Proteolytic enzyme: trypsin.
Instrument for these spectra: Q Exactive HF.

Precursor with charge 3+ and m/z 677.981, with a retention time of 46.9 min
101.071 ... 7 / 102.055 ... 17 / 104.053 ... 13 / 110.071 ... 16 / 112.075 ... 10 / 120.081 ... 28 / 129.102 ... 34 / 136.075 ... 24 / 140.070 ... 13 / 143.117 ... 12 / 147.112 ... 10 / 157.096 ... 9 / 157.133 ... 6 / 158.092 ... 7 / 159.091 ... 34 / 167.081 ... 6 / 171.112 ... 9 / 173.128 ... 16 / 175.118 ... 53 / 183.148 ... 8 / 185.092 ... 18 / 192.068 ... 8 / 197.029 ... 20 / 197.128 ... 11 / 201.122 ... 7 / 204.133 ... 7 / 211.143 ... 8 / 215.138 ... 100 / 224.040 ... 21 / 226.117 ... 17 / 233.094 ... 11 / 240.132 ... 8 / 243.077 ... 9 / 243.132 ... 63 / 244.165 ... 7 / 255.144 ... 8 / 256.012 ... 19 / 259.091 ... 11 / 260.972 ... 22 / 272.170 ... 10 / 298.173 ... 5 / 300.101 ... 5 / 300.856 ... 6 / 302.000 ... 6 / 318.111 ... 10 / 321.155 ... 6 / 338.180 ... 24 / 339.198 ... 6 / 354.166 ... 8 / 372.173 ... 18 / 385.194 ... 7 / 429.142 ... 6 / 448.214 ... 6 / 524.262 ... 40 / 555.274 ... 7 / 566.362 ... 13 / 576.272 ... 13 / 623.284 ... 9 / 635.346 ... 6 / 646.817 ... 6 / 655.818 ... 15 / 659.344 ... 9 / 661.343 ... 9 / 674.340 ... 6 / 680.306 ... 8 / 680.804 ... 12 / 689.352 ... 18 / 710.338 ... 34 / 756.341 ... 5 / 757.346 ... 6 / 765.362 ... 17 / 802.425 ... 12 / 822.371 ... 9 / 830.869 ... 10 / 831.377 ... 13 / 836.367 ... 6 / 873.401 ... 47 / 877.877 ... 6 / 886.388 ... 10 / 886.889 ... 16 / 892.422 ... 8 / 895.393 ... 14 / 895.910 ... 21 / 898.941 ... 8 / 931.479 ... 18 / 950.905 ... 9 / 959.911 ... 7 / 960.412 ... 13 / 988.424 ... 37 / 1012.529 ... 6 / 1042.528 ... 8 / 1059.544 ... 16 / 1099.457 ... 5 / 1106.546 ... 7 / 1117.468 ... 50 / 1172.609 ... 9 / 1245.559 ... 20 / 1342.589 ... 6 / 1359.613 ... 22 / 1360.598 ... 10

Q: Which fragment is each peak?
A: 102.06 is immonium E, 104.05 is immonium M, 136.08 is immonium Y, 143.12 is internal GL-CO, 158.09 is y1-NH3, 159.09 is immonium W, 171.11 is internal GL, 175.12 is y1, 215.14 is a2, 243.13 is b2, 259.09 is internal EE, 300.10 is internal EMG-H2O, 318.11 is internal EMG, 321.16 is y2-NH3, 338.18 is y2, 354.17 is b3-H2O, 372.17 is b3, 524.26 is y3, 623.28 is y8++, 680.31 is y9++, 680.80 is y9++ isotope, 710.34 is y4, 756.34 is y11-H2O++, 765.36 is y11++, 822.37 is y12-NH3++, 830.87 is y12++, 831.38 is y12++ isotope, 873.40 is y5, 886.39 is y13-H2O++, 886.89 is y13-NH3++, 895.39 is y13++, 950.91 is y14-H2O++, 959.91 is y14++, 960.41 is y14++ isotope, 988.42 is y6, 1099.46 is y7-H2O, 1117.47 is y7, 1245.56 is y8, 1342.59 is y9-NH3, 1359.61 is y9

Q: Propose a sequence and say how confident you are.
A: LEEMGLNKEDYWWYR, very high

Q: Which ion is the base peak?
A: m/z 215.138 is a2: the first 2 residues (LE), charge 1+, minus CO.